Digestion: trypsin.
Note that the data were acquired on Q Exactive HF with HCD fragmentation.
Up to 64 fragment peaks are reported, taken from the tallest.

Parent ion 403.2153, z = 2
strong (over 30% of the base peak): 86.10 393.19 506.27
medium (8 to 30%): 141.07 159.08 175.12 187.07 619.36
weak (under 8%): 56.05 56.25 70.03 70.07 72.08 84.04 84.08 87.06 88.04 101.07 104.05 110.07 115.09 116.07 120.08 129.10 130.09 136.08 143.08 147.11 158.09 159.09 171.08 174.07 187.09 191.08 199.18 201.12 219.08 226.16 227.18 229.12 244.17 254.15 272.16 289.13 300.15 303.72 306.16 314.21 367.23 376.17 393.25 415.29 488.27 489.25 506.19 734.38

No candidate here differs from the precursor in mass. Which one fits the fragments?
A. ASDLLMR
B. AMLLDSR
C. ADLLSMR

C, ADLLSMR.

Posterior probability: 0.99
Ions assigned:
m/z 175.12: y(1)
m/z 306.16: y(2)
m/z 393.19: y(3)
m/z 506.27: y(4)
m/z 619.36: y(5)
m/z 734.38: y(6)
m/z 187.07: b(2)
m/z 300.15: b(3)
m/z 158.09: y(1)-17
m/z 289.13: y(2)-17
m/z 376.17: y(3)-17
m/z 488.27: y(4)-18
m/z 489.25: y(4)-17
m/z 159.08: a(2)
m/z 272.16: a(3)
m/z 191.08: internal-SM-28
m/z 199.18: internal-LL-28
m/z 201.12: internal-LS
m/z 219.08: internal-SM
m/z 227.18: internal-LL
m/z 229.12: internal-DL
m/z 314.21: internal-LLS
m/z 86.10: L/I immonium
m/z 88.04: D immonium
m/z 104.05: M immonium